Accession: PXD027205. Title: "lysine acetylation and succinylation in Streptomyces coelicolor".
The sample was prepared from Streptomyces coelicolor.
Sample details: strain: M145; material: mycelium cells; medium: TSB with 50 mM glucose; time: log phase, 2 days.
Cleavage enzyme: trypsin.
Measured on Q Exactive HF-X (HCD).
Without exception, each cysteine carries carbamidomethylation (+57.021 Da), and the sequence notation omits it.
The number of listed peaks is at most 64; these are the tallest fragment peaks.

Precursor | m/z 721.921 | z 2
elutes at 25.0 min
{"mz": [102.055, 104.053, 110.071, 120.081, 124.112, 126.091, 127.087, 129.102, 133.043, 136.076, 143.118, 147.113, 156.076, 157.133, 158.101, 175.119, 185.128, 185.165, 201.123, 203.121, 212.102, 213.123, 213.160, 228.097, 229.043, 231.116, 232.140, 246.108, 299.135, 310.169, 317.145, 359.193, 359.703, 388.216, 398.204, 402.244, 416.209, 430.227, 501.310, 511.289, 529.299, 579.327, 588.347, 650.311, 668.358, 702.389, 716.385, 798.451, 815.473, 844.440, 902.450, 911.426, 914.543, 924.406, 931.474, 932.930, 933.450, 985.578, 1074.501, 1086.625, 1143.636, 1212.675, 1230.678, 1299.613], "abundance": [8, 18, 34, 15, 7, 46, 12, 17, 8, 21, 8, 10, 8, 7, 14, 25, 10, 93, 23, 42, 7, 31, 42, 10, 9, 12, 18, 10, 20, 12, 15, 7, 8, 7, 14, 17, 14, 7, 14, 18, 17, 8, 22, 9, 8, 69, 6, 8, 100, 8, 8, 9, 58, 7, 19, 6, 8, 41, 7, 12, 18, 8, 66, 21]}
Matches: {"LVSGTAVLNSVK[Acetyl]GR": "very strong"}
Modified residues: acetylation on K12; Molecular formula: C62H111N19O20; Explained intensity: 58%; Backbone bonds with an ion: 12 of 13; From protein: Elongation factor G 1 (fusA, P40173); Location: 348-361; Protein's organism: Streptomyces coelicolor; Residues whose order the peaks leave open: L1-V2
Fragment matches: y1 175.119, y2 232.140, y3 402.244, y4 501.310, y5 588.347, y6 702.389, y7 815.473, y8 914.543, y9 985.578, y10 1086.625, y11 1143.636, y12 1230.678, b2 213.160, b6 529.299, y7-NH3 798.451, y12-H2O 1212.675, b6-H2O 511.289, a2 185.165, int. SGT-H2O 228.097, int. SGT 246.108, int. SGTA 317.145, immonium K(ac)-NH3 126.091, immonium K(ac) 143.118